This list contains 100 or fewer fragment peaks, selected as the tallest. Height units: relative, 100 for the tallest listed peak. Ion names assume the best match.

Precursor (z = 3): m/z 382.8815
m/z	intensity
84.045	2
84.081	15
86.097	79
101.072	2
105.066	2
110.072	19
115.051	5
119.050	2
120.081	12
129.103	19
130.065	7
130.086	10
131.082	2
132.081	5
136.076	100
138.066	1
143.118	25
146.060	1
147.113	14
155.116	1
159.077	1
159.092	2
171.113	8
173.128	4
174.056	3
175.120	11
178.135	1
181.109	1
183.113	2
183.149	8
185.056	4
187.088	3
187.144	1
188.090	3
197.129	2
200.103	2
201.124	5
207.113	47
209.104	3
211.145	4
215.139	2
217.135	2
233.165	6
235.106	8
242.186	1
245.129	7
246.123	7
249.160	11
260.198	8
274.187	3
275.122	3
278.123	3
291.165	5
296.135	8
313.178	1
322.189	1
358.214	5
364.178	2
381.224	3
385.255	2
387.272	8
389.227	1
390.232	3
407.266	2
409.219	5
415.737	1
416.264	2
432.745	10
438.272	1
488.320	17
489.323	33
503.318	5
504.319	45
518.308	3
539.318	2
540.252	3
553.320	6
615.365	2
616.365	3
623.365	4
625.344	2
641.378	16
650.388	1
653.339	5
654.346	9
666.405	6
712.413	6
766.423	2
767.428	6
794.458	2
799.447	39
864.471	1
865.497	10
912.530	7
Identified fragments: 136.076 = Y immonium, 86.097 = L/I immonium, 207.113 = a2+, 504.319 = y4+, 799.447 = y7+, 110.072 = H immonium, 129.103 = y1-H2O+, 641.378 = y5+, 84.081 = K-NH3 immonium, 147.113 = y1+, 120.081 = F immonium, 130.086 = y1-NH3+, 296.135 = internal SAH, 235.106 = b2+, 260.198 = y2+, 245.129 = internal PF, 912.530 = y8+, 712.413 = y6+, 358.214 = internal PFL, 409.219 = internal LSAH, 201.124 = internal LS, 173.128 = internal LS-CO, 209.104 = internal AH, 278.123 = internal SAH-H2O, 131.082 = internal SA-CO, 407.266 = y3+, 183.113 = internal LS-H2O, 217.135 = internal PF-CO, 181.109 = internal AH-CO, 159.077 = internal SA, 242.186 = y2-H2O+
Rank 1: AYLSAHPFLK 0.99
Modifications: none | Formula: C56H83N13O13 | Theoretical neutral mass: 1145.6233 Da | Bonds covered: 8 of 9 | Protein match: NH(3)-dependent NAD(+) synthetase (nadE, A0A7H8ULC2) | Taxon: Enterobacter cloacae | Residues whose order the peaks leave open: A1-Y2

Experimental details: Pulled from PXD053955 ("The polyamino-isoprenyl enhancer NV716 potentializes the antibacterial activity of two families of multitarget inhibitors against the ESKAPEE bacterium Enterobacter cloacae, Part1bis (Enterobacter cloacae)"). Source species: Enterobacter cloacae. Experimental condition: strain: ATCC 23355; material: cell lysate; extract: streptavidin enrichment of click-labelled proteins. Digestion protease: trypsin. The mass spectrometer was Q Exactive Plus. These are deconvoluted peaks, so an ion of higher charge, the precursor included, can appear at its 1+ m/z.